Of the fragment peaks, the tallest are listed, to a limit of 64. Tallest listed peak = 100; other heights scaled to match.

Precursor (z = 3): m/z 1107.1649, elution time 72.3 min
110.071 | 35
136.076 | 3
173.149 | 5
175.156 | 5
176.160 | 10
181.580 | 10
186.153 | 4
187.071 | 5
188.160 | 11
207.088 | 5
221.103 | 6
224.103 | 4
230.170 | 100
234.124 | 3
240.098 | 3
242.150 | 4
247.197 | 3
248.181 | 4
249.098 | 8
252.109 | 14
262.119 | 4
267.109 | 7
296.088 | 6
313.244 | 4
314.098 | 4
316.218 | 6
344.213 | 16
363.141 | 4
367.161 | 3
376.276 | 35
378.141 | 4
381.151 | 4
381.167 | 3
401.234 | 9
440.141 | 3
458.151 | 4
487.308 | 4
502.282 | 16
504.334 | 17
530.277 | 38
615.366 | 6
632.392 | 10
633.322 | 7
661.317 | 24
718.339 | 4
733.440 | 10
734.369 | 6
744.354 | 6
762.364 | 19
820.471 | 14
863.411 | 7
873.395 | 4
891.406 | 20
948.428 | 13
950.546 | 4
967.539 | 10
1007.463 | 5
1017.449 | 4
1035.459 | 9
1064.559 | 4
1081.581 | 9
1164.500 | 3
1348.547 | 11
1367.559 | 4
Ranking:
* (tmt)-NGEMTEGSES(ph)DVGELQEHNFSTQQK(tmt) - very high
Modifications: a TMT 6/10/11-plex tag on the N-terminus, phosphorylation on S10 and a TMT 6/10/11-plex tag on K25; Chemical formula: C128[13C]8H214N35[15N]2O55PS; Precursor error: -0.7 ppm; Matched intensity: 82%; Backbone bonds with an ion: 16 of 24; Protein: Erythrocyte binding antigen-181 (PF3D7_0102500, Q8I2B4); Location: 1308-1332; Protein's organism: Plasmodium falciparum; Observed mass: 3318.473 Da; Stretches of unproven order: S10-H18
Peak labels: {"230.170": "cleaved tag", "530.277": "b3", "110.071": "immonium H", "376.276": "y1", "661.317": "b4", "891.406": "b6", "762.364": "b5", "504.334": "y2", "502.282": "a3", "344.213": "b1", "252.109": "int HN", "820.471": "y5", "948.428": "b7", "1348.547": "b11-H3PO4", "733.440": "y4", "967.539": "y6", "632.392": "y3", "1035.459": "b8", "1081.581": "y7", "401.234": "b2", "249.098": "int EH-H2O", "267.109": "int EH", "633.322": "a4", "863.411": "a6", "615.366": "y3-NH3", "744.354": "b5-H2O", "316.218": "a1", "734.369": "a5", "1007.463": "a8", "187.071": "int GE", "487.308": "y2-NH3", "1017.449": "b8-H2O", "381.151": "int EHN", "873.395": "b6-H2O", "242.150": "int LQ", "363.141": "int EHN-H2O", "1064.559": "y7-NH3", "262.119": "int NF", "1164.500": "b9", "234.124": "int NF-CO"}

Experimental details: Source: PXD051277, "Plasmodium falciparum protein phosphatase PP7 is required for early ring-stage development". Species of origin: Plasmodium falciparum 3D7. Conditions of this sample: strain: 3D7 DiCre PP7-HA:loxP; material: schizonts (saponin-lysed parasite pellet); medium: RPMI 1640 with Albumax II in human erythrocytes; extract: SMOAC phosphopeptide enrichment, basic reversed-phase fractionation; tmt channels: vehicle (DMSO) vs rapamycin-induced PP7 disruption, 5 each; fraction: fraction 4. The proteins had been digested by trypsin. Instrument: Orbitrap Eclipse, HCD.